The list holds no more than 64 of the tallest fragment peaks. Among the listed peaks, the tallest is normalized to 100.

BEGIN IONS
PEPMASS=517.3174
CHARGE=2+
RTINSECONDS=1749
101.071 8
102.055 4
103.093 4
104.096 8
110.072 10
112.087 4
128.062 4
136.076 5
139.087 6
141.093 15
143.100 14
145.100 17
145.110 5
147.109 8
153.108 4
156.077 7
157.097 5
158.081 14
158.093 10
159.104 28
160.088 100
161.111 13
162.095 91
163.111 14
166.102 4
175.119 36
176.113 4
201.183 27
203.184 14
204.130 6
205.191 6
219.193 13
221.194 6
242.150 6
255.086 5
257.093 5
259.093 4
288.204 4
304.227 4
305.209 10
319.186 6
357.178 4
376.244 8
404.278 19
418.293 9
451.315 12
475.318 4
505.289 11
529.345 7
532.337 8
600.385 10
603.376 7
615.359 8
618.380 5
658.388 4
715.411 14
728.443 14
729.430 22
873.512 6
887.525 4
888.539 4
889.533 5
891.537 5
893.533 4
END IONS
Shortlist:
- [+304.2054]-EAIGALR	low, 55%
Measured neutral mass: 1032.620 Da
Peak labels: 175.119 is y1, 288.204 is y2, 529.345 is y5, 600.385 is y6, 505.289 is b2, 618.380 is b3, 158.093 is y1-NH3, 102.055 is E immonium, 112.087 is R-NH3 immonium

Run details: Sample origin: Homo sapiens. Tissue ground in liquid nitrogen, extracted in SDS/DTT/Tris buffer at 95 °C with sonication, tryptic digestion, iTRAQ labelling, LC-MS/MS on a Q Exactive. Conditions of this sample: material: uterosacral ligament connective tissue. The peptides result from digestion with trypsin. Instrument of acquisition: Q Exactive.